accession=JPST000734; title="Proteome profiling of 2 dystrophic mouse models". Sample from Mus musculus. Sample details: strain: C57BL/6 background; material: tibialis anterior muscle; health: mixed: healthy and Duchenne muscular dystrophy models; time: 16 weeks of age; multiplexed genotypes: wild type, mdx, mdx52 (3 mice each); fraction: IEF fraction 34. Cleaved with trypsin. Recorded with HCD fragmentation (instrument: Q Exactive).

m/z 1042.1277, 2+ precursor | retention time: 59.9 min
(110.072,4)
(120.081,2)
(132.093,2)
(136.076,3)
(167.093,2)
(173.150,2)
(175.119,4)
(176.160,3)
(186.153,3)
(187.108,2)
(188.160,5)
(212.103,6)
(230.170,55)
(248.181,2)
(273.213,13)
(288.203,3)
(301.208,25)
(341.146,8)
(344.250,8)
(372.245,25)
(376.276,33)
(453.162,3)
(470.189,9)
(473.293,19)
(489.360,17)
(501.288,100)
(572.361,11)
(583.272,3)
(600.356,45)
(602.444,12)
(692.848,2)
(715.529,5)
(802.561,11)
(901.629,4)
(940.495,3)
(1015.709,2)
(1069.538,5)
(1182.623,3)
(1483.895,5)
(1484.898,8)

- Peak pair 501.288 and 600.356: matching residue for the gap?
  Subtraction gives 99.068, which matches the residue mass of valine (V) (99.068).

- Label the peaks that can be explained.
  int. VS 187.108
int. PN 212.103
cleaved tag 230.170
a1 273.213
b1 301.208
int. PNE 341.146
a2 344.250
b2 372.245
y1 376.276
int. PNEE 470.189
a3 473.293
y2 489.360
b3 501.288
a4 572.361
int. PNEEL 583.272
b4 600.356
y3 602.444
y4 715.529
y5 802.561
y6 901.629
b7 940.495
b8 1069.538
b9 1182.623
y11 1483.895
y11 iso1 1484.898

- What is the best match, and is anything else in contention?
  {"(tmt)-AAEVPNEELVSLLLK(tmt)": "99%"}